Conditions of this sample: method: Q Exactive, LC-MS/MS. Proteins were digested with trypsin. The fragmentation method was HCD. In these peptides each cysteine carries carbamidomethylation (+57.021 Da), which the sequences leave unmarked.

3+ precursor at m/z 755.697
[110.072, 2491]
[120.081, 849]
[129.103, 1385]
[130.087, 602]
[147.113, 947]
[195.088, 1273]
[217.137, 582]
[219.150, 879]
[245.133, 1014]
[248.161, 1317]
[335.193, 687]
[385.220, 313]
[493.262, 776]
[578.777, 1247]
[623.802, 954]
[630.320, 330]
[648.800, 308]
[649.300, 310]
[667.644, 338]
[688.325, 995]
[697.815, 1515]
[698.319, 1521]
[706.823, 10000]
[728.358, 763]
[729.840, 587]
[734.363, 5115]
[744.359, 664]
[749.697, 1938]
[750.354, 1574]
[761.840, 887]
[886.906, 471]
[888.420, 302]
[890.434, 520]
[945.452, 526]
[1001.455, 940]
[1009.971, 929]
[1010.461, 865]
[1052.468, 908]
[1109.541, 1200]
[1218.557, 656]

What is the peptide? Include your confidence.
  VFGYRSVQGDHEM(ox)IHSASTK	confident, 99%

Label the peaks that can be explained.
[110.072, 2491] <imm H>
[120.081, 849] <imm F>
[129.103, 1385] <y1-H2O>
[130.087, 602] <y1-NH3>
[147.113, 947] <y1>
[195.088, 1273] <?>
[217.137, 582] <?>
[219.150, 879] <a2>
[245.133, 1014] <?>
[248.161, 1317] <y2>
[335.193, 687] <y3>
[385.220, 313] <?>
[493.262, 776] <y5>
[578.777, 1247] <y10(2+)>
[623.802, 954] <b11(2+)>
[630.320, 330] <y6>
[648.800, 308] <?>
[649.300, 310] <?>
[667.644, 338] <?>
[688.325, 995] <b12(2+)>
[697.815, 1515] <?>
[698.319, 1521] <?>
[706.823, 10000] <?>
[728.358, 763] <?>
[729.840, 587] <?>
[734.363, 5115] <prec-CH4SO(3+)>
[744.359, 664] <?>
[749.697, 1938] <prec-H2O(3+)>
[750.354, 1574] <?>
[761.840, 887] <b13(2+)>
[886.906, 471] <b15(2+)>
[888.420, 302] <?>
[890.434, 520] <y8>
[945.452, 526] <?>
[1001.455, 940] <?>
[1009.971, 929] <y18(2+)>
[1010.461, 865] <?>
[1052.468, 908] <?>
[1109.541, 1200] <b10>
[1218.557, 656] <?>